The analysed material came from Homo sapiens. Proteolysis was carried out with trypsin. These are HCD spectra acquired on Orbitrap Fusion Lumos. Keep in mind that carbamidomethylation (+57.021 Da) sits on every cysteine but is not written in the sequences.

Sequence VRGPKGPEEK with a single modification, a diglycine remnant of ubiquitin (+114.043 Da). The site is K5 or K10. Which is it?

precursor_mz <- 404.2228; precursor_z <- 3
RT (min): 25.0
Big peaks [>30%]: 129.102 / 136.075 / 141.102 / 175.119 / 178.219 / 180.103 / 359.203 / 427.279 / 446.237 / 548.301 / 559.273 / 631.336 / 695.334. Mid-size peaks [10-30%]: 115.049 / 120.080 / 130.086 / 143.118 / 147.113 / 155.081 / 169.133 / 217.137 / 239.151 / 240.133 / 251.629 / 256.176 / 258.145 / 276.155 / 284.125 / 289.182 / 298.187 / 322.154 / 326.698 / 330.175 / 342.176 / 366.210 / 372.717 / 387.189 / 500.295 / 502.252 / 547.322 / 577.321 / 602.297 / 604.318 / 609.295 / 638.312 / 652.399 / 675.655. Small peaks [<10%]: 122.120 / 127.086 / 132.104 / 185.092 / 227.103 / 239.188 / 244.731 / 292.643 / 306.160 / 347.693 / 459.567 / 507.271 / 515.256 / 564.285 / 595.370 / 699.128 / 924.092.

The modified site is K5, giving VRGPK(gg)GPEEK. Looking at y2 at 276.155, y4 at 502.252 and y5 at 559.273, the match is with K5, not with K10.

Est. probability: 99%
Matched peaks: 559.273 [y5], 129.102 [y1-H2O], 258.145 [y2-H2O], 502.252 [y4], 276.155 [y2], 251.629 [y4 2+], 130.086 [y1-NH3], 239.151 [b2-NH3], 326.698 [b5 2+], 147.113 [y1], 120.080 [b2-NH3 2+], 284.125 [internal GPE], 387.189 [y3-H2O], 256.176 [b2]